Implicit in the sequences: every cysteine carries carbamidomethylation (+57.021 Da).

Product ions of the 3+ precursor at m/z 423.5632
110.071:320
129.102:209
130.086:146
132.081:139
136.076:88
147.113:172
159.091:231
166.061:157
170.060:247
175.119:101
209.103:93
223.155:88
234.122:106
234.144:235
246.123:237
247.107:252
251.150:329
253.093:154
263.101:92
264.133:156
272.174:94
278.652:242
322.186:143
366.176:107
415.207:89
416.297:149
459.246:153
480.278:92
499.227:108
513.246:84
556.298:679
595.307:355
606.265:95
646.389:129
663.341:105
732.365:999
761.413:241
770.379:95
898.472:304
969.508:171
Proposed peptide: WIAHDTEIRK, very high
Calculated mass: 1267.6673 Da
Share of listed intensity explained: 29%
Bonds covered: 6 of 9
Observed mass: 1267.668 Da
Order not shown by the fragments: W1-I2, T6-E7, I8-R9
Fragment assignments:
147.113	y1
416.297	y3
646.389	y5
761.413	y6
898.472	y7
969.508	y8
129.102	y1-H2O
130.086	y1-NH3
272.174	a2
322.186	int(IAH)
110.071	immonium H
159.091	immonium W
Likely also present: LHDFVSK (2+, m/z 423.23): y2 234.144, b2 251.150, b3 366.176, y4 480.278, b4 513.246, y5 595.307, y6 732.365

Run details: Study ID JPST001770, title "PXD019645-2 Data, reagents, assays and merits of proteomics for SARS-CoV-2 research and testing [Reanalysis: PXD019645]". The sample was digested using trypsin. MS instrument: Orbitrap Fusion Lumos.